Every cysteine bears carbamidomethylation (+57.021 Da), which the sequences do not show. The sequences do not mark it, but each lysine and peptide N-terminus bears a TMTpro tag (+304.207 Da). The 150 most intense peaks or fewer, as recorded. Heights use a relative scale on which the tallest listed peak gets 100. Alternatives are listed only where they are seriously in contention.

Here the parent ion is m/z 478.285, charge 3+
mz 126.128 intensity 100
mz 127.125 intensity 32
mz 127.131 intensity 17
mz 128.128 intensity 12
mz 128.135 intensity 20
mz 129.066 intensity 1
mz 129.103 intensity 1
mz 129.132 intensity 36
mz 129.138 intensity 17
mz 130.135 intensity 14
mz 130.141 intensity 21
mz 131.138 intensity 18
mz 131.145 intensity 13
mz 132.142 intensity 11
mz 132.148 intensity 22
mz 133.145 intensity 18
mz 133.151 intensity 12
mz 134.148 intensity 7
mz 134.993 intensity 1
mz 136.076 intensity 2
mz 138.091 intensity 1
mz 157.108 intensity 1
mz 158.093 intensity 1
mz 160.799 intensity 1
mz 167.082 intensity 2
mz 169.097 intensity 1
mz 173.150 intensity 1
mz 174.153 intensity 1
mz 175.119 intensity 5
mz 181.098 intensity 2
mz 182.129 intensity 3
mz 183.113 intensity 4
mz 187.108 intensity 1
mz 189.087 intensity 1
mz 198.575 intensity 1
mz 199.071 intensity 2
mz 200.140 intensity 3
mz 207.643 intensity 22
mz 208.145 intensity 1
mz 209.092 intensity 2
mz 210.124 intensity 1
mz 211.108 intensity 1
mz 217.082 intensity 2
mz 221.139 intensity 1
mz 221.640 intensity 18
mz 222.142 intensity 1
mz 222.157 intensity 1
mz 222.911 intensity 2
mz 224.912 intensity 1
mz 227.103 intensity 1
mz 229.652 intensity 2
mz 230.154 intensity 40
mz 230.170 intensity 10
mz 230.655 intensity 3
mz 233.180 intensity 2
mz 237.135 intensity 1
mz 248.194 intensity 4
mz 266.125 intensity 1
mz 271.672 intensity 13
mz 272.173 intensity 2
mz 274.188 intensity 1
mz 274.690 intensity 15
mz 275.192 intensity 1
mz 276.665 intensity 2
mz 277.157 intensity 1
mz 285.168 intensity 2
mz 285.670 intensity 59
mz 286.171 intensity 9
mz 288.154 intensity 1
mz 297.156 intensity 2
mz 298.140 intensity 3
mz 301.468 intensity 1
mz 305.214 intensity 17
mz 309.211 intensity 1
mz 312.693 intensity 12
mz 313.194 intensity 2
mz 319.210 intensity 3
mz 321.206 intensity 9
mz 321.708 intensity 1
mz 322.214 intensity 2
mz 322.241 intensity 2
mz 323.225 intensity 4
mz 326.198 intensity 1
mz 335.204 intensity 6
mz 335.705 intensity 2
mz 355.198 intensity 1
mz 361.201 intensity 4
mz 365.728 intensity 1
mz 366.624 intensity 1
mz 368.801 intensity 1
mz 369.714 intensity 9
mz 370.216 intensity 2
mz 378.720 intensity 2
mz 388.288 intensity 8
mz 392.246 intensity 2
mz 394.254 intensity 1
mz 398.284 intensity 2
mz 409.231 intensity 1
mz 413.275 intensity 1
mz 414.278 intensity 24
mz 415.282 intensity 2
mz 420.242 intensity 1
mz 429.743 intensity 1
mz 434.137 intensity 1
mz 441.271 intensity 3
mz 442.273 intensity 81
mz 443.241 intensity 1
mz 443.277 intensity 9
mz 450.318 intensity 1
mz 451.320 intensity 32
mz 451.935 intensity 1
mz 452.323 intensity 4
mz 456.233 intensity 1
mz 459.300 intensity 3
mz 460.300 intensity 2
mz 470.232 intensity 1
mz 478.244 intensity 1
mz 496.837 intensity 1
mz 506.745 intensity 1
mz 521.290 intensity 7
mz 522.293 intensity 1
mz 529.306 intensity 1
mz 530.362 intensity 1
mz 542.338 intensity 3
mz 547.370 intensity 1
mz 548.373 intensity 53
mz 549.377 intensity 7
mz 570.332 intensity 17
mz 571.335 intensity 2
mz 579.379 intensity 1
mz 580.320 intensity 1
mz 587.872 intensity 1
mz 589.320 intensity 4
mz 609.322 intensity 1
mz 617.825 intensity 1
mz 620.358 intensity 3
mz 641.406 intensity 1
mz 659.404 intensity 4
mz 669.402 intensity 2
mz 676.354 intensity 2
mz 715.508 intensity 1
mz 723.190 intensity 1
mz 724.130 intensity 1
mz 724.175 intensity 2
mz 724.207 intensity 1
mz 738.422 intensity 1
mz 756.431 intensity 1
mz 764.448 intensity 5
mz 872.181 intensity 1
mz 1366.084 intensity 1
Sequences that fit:
* HQVSEPK: 0.98
Calculated monoisotopic mass: 1431.8331 Da; Explained intensity: 75%; Cleavages seen: 6 of 6; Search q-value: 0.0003; Precursor neutral mass: 1431.833 Da; Stretches of unproven order: none
Peaks accounted for:
reporter ion: 126.128
b1+: 442.273
b2++: 285.670
y2+: 548.373
reporter ion: 129.132
reporter ion: 127.125
y1+: 451.320
a1+: 414.278
reporter ion: 132.148
reporter ion: 130.141
reporter ion: 128.135
b1++: 221.640
reporter ion: 133.145
reporter ion: 131.138
reporter ion: 129.138
reporter ion: 127.131
b2+: 570.332
tag ion: 305.214
y2++: 274.690
reporter ion: 130.135
reporter ion: 131.145
reporter ion: 128.128
reporter ion: 133.151
reporter ion: 132.142
b2++ isotope: 286.171
b1+ isotope: 443.277
b4-H2O++: 369.714
y2+ isotope: 549.377
reporter ion: 134.148
b3++: 335.204
y4+: 764.448
y1+ isotope: 452.323
y3-H2O+: 659.404
a2+: 542.338
internal SE: 217.082
b2-H2O++: 276.665
b4-H2O++ isotope: 370.216
internal SE-H2O: 199.071
b3++ isotope: 335.705
b2+ isotope: 571.335
b3+: 669.402
a1+ isotope: 415.282
b4++: 378.720
internal EP-H2O: 209.092
internal VS: 187.108
b4-H2O+: 738.422
b4+: 756.431
internal EP: 227.103
b3-H2O++: 326.198
b1++ isotope: 222.142
y2-H2O+: 530.362
y2++ isotope: 275.192
b5++: 443.241
a3+: 641.406
b2-NH3++: 277.157
internal SE-CO: 189.087
internal VS-H2O: 169.097

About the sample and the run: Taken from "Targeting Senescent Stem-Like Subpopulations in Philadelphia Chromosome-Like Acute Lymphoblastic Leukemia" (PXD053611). Sample origin: Mus musculus. Sample details: run type: fraction series; material: leukemia cells from xenograft; health: CRLF2-rearranged Ph-like B-cell acute lymphoblastic leukemia; treatment: ruxolitinib in vivo; extract: TiO2 phosphopeptide enrichment; mixed channels: ruxolitinib 0, 3, 7, 28, 56 days in two xenograft models; fraction: 20. Protease used: trypsin. MS/MS on Q Exactive HF, fragmentation by HCD.